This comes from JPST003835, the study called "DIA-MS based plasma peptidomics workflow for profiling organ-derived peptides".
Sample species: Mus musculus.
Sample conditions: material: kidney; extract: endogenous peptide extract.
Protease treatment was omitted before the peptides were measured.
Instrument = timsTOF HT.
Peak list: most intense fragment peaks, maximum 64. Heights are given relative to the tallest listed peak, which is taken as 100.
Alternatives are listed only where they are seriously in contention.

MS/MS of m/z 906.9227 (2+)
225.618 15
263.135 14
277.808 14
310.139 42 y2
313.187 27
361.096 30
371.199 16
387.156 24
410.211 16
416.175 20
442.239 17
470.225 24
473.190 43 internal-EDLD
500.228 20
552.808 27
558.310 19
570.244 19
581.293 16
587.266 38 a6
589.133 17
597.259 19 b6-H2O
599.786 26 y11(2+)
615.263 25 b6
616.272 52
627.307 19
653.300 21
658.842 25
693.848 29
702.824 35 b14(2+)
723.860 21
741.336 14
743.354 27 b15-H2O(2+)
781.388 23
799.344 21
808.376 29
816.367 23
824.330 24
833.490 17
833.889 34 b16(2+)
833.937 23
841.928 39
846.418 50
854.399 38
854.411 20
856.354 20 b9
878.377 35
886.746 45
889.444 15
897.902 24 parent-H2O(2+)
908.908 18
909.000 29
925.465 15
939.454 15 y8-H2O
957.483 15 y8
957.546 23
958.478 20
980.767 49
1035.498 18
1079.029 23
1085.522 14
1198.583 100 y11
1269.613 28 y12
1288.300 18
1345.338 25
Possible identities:
1) AEDLDAPGSPNSHIVYQ (prob. 90%)
Modifications: none; Molecular formula: C78H117N21O29; Monoisotopic mass: 1811.8326 Da; Explained intensity: 29%; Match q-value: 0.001; Species: Mus musculus